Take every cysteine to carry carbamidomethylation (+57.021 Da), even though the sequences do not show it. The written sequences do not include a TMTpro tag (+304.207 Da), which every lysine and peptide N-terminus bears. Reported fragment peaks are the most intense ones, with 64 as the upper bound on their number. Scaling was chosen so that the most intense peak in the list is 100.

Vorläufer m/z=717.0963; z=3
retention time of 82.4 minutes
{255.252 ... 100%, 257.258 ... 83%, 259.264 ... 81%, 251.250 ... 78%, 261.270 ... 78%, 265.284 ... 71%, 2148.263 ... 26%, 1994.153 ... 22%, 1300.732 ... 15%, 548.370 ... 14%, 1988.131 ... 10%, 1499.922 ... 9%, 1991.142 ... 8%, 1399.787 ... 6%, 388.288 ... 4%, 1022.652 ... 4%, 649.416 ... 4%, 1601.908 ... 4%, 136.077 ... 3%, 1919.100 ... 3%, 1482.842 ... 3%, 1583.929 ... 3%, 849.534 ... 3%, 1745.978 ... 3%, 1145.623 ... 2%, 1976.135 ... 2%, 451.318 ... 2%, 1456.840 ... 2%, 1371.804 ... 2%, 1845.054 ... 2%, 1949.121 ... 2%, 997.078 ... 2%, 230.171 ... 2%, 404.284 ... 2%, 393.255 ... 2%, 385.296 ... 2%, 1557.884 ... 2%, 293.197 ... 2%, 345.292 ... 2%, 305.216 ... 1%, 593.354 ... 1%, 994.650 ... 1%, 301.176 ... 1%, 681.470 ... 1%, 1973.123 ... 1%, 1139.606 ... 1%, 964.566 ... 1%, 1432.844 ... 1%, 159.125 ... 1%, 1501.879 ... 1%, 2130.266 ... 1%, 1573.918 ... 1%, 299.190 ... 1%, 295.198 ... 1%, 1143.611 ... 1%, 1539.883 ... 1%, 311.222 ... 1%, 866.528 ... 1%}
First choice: VKGEYDVTTPK 90%
PTMs: only the fixed ones
Formula: C79[13C]21H164N16[15N]6O28
Theoretical neutral mass: 2148.2612 Da
Explained intensity: 10%
Bonds covered: 8 of 10
Peak assignments: b(6) = 1300.73; y(2) = 548.37; b(7) = 1399.79; b(4) = 1022.65; y(3) = 649.42; b(9) = 1601.91; imm(Y) = 136.08; b(8)-H2O = 1482.84; y(5) = 849.53; y(10) = 1745.98; y(1) = 451.32; a(7) = 1371.80; b(1) = 404.28; b(5)++ = 593.35; a(4) = 994.65; y(6) = 964.57

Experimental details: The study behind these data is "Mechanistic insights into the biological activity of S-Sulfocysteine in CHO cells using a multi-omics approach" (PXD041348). Organism(s): Cricetulus griseus. Sample conditions: run type: fraction series; strain: CHO-K1 GS; material: cells; extract: tryptic peptides, high pH reversed-phase fraction; fraction: fraction 3. The sample was digested using trypsin. Which instrument? timsTOF Pro.